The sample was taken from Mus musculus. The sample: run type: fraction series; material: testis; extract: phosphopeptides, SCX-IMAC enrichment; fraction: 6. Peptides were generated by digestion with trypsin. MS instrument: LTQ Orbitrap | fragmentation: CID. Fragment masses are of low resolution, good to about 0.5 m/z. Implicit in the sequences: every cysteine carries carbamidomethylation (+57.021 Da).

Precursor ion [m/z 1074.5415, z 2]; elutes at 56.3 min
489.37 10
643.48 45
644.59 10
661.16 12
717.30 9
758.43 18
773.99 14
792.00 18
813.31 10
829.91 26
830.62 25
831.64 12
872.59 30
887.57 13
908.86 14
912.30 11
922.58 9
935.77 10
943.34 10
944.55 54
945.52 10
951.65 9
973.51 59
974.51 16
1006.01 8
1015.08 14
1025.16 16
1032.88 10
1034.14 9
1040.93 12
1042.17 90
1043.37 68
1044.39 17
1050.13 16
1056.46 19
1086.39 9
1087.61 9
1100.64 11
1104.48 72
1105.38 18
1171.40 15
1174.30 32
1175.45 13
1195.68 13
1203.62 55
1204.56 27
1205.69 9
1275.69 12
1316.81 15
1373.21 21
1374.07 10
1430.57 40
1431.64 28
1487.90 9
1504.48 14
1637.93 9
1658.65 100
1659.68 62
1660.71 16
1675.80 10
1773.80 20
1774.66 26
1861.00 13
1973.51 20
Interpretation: no confident match
Neutral mass: 2147.068 Da